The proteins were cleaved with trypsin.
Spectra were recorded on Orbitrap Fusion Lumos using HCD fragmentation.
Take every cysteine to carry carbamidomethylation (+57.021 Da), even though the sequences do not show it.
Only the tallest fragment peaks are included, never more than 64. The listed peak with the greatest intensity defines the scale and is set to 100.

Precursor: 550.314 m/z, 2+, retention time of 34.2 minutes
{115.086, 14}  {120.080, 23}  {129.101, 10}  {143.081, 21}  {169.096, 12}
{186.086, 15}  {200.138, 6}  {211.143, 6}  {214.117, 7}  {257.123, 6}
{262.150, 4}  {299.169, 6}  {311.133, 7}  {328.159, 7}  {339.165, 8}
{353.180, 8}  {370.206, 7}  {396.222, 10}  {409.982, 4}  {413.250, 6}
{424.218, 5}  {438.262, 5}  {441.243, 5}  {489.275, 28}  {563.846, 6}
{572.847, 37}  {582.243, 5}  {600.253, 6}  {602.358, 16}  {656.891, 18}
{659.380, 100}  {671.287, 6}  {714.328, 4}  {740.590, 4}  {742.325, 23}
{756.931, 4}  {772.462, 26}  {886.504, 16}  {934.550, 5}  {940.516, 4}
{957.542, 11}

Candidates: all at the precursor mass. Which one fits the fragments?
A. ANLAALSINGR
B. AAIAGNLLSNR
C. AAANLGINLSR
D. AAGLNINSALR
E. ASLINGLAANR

It is C, AAANLGINLSR. Matches among the b and y ions: 5 for A, 4 for B, 11 for C, 2 for D and 0 for E.

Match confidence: very strong
Ion assignments: 115.09 [a2]; 143.08 [b2]; 186.09 [internal AN]; 214.12 [b3]; 257.12 [internal AAN]; 262.15 [y2]; 299.17 [internal ANL]; 311.13 [b4-17]; 328.16 [b4]; 370.21 [internal AANL]; 413.25 [a5]; 424.22 [b5-17]; 441.24 [b5]; 489.28 [y4]; 602.36 [y5]; 659.38 [y6]; 772.46 [y7]; 886.50 [y8]; 940.52 [y9-17]; 957.54 [y9]